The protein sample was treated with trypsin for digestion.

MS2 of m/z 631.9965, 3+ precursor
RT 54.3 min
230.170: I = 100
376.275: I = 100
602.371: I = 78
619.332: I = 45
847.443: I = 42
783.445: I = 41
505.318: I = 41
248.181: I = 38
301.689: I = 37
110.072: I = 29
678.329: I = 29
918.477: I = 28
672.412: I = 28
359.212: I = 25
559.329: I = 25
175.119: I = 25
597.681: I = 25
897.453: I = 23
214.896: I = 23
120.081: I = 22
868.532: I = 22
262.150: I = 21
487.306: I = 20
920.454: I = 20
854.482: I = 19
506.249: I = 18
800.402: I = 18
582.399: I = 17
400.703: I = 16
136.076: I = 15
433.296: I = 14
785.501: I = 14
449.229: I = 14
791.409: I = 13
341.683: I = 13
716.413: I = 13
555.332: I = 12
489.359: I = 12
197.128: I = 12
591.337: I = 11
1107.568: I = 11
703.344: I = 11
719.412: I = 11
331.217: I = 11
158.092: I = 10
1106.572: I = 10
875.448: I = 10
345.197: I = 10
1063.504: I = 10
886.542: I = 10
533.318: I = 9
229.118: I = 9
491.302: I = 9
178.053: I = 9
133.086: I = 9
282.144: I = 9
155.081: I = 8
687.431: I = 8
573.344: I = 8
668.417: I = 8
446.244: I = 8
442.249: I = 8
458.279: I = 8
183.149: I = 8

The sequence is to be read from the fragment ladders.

The uncharged mass of the precursor at m/z 631.9965 (3+) is 1892.968 Da.

The y ladder begins at 19.018 (water plus a proton) and is read from the C-terminus:
y1 376.275: +357.257 = K(+229.16)
y2 505.318: +129.043 = E
y3 602.371: +97.053 = P
y4 716.413: +114.042 = N
Final y -> MH+: 1177.56 = an unassigned stretch

b series, N-terminal end first, starting from the mass of a proton (1.007):
b1 359.212: +358.205 = E with the terminal +229.16
b2 506.249: +147.037 = M(+15.99)
b3 619.332: +113.083 = L/I
b5 847.443: +228.111 = a gap that may be D + L/I, or E + V, or M + P (this step gives no order)
b6 918.477: +71.034 = A

Joining the ladders at b 918.477 and y 716.413: 260.09 = a gap that may be E + M (this step gives no order)

Result: (tmt)-EM(ox)L[228.111 Da]A[260.09 Da]NPEK(tmt), incomplete where a mass is shown. Read L as L or I.

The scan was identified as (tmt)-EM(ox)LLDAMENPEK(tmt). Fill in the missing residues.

The gap of 228.111 is LD, calculated 228.111.
The gap of 260.09 is ME, calculated 260.083.
The whole peptide comes to 1892.963 Da, against 1892.968 measured.

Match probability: 99%
Fragment ions:
230.170 intact tag
376.275 y1
602.371 y3
619.332 b3
847.443 b5
783.445 b5-CH4SO
505.318 y2
301.689 y3++
918.477 b6
359.212 b1
487.306 y2-H2O
854.482 b6-CH4SO
506.249 b2
716.413 y4
555.332 b3-CH4SO
591.337 a3
331.217 a1
668.417 b4-CH4SO
442.249 b2-CH4SO